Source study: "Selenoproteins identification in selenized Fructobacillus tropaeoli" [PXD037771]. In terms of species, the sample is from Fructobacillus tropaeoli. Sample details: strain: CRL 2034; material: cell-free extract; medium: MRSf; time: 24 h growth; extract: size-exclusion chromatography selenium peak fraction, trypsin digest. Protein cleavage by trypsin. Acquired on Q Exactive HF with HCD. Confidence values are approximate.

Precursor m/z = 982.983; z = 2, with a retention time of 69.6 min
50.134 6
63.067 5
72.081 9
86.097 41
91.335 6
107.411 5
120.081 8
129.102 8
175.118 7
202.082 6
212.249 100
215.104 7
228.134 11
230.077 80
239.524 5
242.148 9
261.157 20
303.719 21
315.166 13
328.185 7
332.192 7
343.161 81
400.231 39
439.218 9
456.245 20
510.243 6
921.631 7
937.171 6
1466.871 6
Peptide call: DNLIFIFQPAEESEAGGK (prob. 0.90)
Modifications: none
Explained intensity: 55%
Cleavages seen: 5 of 17
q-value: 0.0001
Measured neutral mass: 1963.951 Da
Peak labels:
immonium L/I: 86.097
immonium F: 120.081
y1-H2O: 129.102
a2: 202.082
internal-NL: 228.134
b2: 230.077
y3: 261.157
a3: 315.166
y4: 332.192
b3: 343.161
b4-NH3: 439.218
b4: 456.245